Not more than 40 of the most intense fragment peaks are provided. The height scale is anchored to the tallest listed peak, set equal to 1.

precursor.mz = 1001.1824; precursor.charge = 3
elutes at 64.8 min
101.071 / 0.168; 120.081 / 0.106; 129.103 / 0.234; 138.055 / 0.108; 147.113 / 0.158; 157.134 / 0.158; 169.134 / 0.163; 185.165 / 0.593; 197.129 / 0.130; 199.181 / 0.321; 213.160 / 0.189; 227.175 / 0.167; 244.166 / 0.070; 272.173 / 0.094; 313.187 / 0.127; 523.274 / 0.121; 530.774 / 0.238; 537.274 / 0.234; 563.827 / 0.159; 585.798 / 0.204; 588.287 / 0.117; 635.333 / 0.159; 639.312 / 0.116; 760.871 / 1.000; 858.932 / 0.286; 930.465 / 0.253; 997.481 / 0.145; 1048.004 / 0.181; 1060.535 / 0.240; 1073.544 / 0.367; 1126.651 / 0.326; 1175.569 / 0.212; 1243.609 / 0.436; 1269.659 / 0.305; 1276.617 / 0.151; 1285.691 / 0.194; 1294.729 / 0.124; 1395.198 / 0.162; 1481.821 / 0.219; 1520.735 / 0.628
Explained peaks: 760.87 [y13++]; 1520.74 [y13]; 185.17 [a2]; 858.93 [y15++]; 930.47 [y25+++]; 1060.54 [y9]; 530.77 [y9++]; 1481.82 [b14]; 1175.57 [y10]; 1285.69 [b12]; 213.16 [b2]; 101.07 [imm Q]; 169.13 [PV-CO internal]; 1395.20 [y25++]; 1276.62 [y11]; 197.13 [PV internal]; 588.29 [y10++]; 120.08 [imm F]
Best match: VIPSQEHLNGPLPVPFTN(deam)GEIQKENSR
Assignment confidence: 60%
Not ruled out: n/a
Precursor neutral mass: 3000.525 Da

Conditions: Species of origin: Homo sapiens. Experimental condition: material: kidney tissue; method: LC-MS/MS, Q Exactive HF. Protein digestion was performed with trypsin. The data were collected using HCD fragmentation.